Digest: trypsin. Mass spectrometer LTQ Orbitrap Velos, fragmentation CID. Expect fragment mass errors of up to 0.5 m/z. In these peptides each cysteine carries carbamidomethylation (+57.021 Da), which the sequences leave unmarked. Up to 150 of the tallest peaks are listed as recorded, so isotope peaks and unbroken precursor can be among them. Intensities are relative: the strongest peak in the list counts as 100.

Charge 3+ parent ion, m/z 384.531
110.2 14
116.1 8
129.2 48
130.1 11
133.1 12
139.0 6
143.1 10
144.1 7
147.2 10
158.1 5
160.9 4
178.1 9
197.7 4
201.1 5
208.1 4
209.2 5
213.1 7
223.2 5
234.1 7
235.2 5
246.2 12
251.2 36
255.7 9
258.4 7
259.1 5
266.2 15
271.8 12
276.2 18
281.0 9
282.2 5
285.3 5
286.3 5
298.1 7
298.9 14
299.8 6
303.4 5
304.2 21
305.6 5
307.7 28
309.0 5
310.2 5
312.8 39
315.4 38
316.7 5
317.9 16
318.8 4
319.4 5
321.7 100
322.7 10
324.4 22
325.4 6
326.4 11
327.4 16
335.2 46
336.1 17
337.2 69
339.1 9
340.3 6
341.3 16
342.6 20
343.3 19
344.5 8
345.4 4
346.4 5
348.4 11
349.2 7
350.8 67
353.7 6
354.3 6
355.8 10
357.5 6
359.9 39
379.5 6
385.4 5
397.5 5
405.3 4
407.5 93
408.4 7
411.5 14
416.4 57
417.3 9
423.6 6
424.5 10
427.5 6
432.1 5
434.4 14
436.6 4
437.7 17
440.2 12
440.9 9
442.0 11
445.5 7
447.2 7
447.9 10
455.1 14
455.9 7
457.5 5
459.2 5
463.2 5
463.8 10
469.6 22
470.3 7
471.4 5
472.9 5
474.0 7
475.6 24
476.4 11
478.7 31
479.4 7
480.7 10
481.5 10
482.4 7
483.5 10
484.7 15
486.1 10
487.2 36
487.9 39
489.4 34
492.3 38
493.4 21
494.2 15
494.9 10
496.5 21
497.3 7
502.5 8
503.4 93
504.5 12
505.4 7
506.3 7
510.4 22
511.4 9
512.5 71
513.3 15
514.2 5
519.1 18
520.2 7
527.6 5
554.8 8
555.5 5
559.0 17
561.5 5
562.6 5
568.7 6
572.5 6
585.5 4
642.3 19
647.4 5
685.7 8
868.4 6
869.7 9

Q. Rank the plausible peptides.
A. CCLAHLLHK
Estimated confidence: 99%

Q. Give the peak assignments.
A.
110.2: immonium H
129.2: y1-H2O+
133.1: a1+
147.2: y1+
255.7: y4++
312.8: b5-H2O++
321.7: b5++
324.4: y5++
359.9: y6++
416.4: y7++
496.5: y8++
503.4: b8++
510.4: y4+
511.4: y4+ isotope
642.3: b5+
647.4: y5+
868.4: b7+

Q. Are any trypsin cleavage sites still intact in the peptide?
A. Count: 0.

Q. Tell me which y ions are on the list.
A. y1, y4, y5, y6, y7 and y8.